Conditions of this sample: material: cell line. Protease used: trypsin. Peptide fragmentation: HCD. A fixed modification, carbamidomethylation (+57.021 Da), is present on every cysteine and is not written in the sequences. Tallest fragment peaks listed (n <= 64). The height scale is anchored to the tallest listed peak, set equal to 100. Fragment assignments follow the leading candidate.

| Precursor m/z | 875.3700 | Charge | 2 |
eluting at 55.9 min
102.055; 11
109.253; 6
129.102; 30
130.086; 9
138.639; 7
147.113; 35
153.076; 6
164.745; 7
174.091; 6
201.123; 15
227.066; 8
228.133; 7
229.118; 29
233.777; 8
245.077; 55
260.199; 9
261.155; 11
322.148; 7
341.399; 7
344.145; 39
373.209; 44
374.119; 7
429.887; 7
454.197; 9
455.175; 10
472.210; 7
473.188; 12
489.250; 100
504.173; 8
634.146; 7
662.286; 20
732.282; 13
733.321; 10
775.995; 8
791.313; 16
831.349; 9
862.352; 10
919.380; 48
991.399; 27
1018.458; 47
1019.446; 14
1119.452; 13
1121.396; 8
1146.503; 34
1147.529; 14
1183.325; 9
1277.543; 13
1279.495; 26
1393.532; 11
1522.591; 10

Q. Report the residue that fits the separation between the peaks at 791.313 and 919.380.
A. Subtraction gives 128.067, which matches the residue mass of glutamine (Q) (128.059).

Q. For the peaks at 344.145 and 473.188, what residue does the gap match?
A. It works out to 129.043, which fits glutamate (E) (residue mass 129.043).

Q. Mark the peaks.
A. 147.113 (y1+), 373.209 (y3+), 662.286 (y5+), 791.313 (y6+), 919.380 (y7+), 1018.458 (y8+), 1146.503 (y9+), 1277.543 (y10+), 229.118 (b2+), 344.145 (b3+), 473.188 (b4+), 732.282 (b6+), 831.349 (b7+), 129.102 (y1-H2O+), 130.086 (y1-NH3+), 455.175 (b4-H2O+), 201.123 (a2+), 227.066 (internal-ED-H2O), 228.133 (internal-QV), 245.077 (internal-ED), 374.119 (internal-EDE), 504.173 (internal-DEMQ), 102.055 (immonium E)

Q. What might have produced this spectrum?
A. VEDEMQVQECEPEK
Match probability: 99%

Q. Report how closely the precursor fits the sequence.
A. The theoretical m/z is 875.3689, which gives an error of +1.2 ppm.